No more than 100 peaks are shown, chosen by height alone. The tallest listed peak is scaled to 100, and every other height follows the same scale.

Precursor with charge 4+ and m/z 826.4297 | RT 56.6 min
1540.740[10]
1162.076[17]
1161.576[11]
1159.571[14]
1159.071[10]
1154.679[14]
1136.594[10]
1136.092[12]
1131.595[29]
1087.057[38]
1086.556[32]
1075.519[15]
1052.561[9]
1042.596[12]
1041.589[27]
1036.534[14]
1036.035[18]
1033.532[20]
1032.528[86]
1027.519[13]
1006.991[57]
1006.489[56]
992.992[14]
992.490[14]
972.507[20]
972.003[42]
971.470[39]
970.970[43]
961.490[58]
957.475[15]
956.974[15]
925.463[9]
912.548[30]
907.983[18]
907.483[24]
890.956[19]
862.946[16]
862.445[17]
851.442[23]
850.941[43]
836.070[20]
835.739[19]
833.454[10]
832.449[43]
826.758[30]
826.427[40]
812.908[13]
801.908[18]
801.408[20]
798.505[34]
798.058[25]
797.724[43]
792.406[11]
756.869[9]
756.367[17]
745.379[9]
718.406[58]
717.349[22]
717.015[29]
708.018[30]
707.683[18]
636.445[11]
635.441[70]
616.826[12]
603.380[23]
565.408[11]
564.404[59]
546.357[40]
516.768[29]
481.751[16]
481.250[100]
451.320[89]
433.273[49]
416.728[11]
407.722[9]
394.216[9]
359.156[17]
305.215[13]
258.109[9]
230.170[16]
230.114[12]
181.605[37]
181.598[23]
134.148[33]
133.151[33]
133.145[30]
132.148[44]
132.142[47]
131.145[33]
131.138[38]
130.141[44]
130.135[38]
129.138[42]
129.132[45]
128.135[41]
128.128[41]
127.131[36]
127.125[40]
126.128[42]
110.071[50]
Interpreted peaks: -
Sequence: unassigned

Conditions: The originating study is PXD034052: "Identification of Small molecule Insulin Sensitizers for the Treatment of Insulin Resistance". The sample was sourced from Mus musculus. Conditions of this sample: multiplex: pooled TMTpro-16plex channels of mixed experimental conditions. Proteins were subjected to digestion with trypsin. Instrument: Orbitrap Eclipse (fragmentation by HCD).